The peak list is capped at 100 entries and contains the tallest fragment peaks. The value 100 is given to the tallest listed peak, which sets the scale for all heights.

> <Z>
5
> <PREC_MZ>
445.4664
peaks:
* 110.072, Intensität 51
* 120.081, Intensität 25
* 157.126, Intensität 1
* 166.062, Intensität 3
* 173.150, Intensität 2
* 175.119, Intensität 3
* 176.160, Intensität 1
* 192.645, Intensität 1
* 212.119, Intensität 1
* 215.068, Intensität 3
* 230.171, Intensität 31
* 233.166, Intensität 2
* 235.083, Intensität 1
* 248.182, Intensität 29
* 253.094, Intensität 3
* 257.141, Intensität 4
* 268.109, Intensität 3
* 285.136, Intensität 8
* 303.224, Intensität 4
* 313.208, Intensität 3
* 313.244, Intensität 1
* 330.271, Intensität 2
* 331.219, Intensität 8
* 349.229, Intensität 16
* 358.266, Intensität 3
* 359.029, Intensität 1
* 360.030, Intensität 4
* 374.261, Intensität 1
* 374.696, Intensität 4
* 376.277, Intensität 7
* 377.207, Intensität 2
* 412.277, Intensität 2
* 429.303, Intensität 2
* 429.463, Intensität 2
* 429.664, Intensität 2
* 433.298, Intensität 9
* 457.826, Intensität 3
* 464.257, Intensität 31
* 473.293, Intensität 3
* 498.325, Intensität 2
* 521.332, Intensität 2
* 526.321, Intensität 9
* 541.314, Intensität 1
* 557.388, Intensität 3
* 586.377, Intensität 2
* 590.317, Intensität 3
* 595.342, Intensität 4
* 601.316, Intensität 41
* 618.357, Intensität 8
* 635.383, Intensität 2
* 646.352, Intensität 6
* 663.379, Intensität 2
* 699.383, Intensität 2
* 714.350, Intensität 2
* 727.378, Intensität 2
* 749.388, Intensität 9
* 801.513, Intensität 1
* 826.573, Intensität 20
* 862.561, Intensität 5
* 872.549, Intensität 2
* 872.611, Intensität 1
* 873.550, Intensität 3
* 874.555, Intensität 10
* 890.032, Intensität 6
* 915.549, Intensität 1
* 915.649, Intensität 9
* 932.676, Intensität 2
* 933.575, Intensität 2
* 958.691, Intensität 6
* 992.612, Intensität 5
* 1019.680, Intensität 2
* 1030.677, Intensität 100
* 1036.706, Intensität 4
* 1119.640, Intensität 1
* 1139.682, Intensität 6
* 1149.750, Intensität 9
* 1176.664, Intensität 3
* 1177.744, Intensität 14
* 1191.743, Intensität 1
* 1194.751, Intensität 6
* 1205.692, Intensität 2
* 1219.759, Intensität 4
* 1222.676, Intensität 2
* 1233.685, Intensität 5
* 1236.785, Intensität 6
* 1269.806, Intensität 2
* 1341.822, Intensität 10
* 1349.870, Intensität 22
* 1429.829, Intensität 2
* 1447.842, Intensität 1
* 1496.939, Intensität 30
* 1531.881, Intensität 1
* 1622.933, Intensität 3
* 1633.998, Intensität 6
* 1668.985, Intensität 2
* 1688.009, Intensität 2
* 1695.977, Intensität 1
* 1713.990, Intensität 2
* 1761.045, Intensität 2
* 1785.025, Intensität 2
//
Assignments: 110.072 is imm. H, 230.171 is tag ion, 1496.939 is y8, 120.081 is imm. F, 1349.870 is y7, 526.321 is b3-CH4SO, 376.277 is y1, 1633.998 is y9, 1236.785 is y6, 1036.706 is y4, 1219.759 is y6-NH3, 358.266 is y1-H2O, 590.317 is b3, 377.207 is b1, 727.378 is b4, 412.277 is b2-CH4SO, 699.383 is a4, 663.379 is b4-CH4SO, 1019.680 is y4-NH3, 915.549 is y11-NH3 2+, 872.611 is y3-NH3
Best hit: (+229.16)-M(+15.99)VNHFIAEFK(+229.16)RK(+229.16), probability 0.99
Elemental formula: C94[13C]12H170N23[15N]3O23S
Mass error: -0.5 ppm
Explained intensity: 31%
Cleavages seen: 7 of 11
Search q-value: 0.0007
Organism: Homo sapiens

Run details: Material from Homo sapiens was analysed. Peptides were produced with trypsin as the protease. Acquired on Q Exactive HF-X. These are deconvoluted peaks, so an ion of higher charge, the precursor included, can appear at its 1+ m/z.